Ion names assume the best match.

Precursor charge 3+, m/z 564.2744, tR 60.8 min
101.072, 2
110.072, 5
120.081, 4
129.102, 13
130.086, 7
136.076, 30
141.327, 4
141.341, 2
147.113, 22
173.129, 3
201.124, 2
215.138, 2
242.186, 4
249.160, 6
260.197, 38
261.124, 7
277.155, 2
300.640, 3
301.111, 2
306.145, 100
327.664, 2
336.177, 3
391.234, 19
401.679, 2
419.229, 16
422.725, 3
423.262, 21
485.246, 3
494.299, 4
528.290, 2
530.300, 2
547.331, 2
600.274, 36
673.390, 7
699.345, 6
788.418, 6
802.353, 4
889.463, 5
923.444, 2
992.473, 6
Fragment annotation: 147.113 is y1 +K, 260.197 is y2 +I, 673.390 is y6, 788.418 is y7 +N(deam), 889.463 is y8 +T, 992.473 is y9 +C, 485.246 is b4, 600.274 is b5 +D, 300.640 is b5 2+, 699.345 is b6 +V, 802.353 is b7 +C, 401.679 is b7 2+, 129.102 is y1-H2O, 130.086 is y1-NH3, 242.186 is y2-H2O, 101.072 is imm. Q
Call: DRVNDVCTN(deam)GQDLIK - very strong, 99%
Mods: deamidation on N9 | Calculated monoisotopic mass: 1689.7992 Da | Mass error: +1.3 ppm | Matched intensity: 40% | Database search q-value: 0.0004 | Order not fixed by the main ion series: D1-N4, G10-L13

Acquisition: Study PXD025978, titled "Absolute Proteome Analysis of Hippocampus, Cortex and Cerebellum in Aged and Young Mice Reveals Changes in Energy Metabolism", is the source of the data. Species: Mus musculus. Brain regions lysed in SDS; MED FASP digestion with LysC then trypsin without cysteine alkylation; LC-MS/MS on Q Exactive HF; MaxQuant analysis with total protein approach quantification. The sample: strain: C57BL/10J; extract: SDS lysate, MED FASP LysC and trypsin digest. Proteins were digested with trypsin. For these measurements the instrument was Q Exactive HF and fragmentation was done by HCD.